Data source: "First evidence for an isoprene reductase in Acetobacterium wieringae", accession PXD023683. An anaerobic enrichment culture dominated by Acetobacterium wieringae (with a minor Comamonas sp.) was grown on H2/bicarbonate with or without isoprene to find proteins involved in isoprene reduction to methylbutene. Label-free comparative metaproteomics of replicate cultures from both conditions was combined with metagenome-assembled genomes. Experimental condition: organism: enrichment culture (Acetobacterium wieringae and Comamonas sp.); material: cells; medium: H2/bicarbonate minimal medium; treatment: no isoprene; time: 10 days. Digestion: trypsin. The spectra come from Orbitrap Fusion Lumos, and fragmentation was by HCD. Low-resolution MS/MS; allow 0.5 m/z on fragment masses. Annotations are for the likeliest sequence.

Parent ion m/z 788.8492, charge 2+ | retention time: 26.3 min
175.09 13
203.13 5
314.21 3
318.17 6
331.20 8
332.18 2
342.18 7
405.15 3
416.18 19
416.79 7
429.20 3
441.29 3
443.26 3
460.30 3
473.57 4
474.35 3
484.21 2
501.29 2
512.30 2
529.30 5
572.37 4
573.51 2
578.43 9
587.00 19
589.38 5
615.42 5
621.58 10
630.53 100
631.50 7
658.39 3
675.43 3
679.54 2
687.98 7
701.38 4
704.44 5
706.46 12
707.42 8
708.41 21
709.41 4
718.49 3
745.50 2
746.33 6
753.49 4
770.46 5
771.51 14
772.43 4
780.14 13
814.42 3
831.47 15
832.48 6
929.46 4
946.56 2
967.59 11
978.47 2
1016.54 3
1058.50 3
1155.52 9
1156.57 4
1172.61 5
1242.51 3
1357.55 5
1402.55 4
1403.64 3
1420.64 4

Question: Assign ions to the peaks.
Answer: {"331.20": "y(2) +RR", "460.30": "y(3) +E", "589.38": "y(4) +E", "718.49": "y(5) +E", "831.47": "y(6) +I", "416.18": "y(6)++", "946.56": "y(7) +D", "1172.61": "y(9) +PE", "587.00": "y(9)++", "630.53": "y(10)++ +S", "687.98": "y(11)++ +D", "753.49": "y(12)++ +M", "203.13": "b(2) +AM", "318.17": "b(3) +D", "405.15": "b(4) +S", "746.33": "b(7) +PED", "1402.55": "b(12)", "314.21": "y(2)-NH3", "443.26": "y(3)-NH3", "572.37": "y(4)-NH3", "701.38": "y(5)-NH3", "814.42": "y(6)-NH3", "929.46": "y(7)-NH3", "1058.50": "y(8)-NH3", "1155.52": "y(9)-NH3", "621.58": "y(10)-H2O++", "1357.55": "y(11)-NH3", "484.21": "b(5)-H2O", "175.09": "a(2) or y(1)", "780.14": "parent-H2O++", "832.48": "y(6) isotope", "1156.57": "y(9)-NH3 isotope", "1403.64": "b(12) isotope"}

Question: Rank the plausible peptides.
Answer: AMDSPEDIEEERR (confident)

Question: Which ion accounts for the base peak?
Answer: The peak at m/z 630.53 is y(10)++: the last 10 residues (SPEDIEEERR), charge 2+.